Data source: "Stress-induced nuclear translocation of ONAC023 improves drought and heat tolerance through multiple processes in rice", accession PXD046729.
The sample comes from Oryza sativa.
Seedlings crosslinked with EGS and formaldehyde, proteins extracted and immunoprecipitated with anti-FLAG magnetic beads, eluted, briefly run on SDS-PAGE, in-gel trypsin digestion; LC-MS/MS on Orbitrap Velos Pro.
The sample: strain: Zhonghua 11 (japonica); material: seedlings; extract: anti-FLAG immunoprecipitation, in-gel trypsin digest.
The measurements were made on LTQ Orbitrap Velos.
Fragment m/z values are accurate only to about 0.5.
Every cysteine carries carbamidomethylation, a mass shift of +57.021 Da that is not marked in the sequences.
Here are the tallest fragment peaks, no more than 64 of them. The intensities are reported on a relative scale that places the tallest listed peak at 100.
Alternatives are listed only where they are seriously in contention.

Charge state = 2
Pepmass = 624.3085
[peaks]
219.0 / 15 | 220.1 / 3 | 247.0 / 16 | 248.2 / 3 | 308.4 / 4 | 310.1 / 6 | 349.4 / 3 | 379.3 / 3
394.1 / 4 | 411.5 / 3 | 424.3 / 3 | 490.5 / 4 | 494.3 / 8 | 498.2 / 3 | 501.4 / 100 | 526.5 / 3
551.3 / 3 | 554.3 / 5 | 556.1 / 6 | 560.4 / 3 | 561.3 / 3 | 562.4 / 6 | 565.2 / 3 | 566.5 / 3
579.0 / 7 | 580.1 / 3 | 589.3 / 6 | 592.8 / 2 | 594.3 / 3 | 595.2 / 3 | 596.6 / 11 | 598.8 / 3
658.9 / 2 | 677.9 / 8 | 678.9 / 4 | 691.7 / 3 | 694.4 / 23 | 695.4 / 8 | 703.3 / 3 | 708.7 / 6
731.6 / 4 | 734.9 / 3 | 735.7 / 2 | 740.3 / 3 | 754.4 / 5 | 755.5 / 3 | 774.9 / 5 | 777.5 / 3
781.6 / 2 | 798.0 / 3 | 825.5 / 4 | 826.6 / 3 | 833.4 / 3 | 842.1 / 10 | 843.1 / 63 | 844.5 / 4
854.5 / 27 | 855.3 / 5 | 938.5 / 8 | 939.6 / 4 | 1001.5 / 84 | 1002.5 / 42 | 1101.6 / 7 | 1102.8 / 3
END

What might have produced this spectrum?
- FVFCAEAIYK: 99%

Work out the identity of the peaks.
247.0 [b2] | 494.3 [y4] | 501.4 [y8^2+] | 554.3 [b4] | 694.4 [y6] | 695.4 [y6 isotope] | 754.4 [b6] | 755.5 [b6 isotope] | 825.5 [b7] | 854.5 [y7] | 855.3 [y7 isotope] | 938.5 [b8] | 939.6 [b8 isotope] | 1001.5 [y8] | 1002.5 [y8 isotope] | 1101.6 [b9]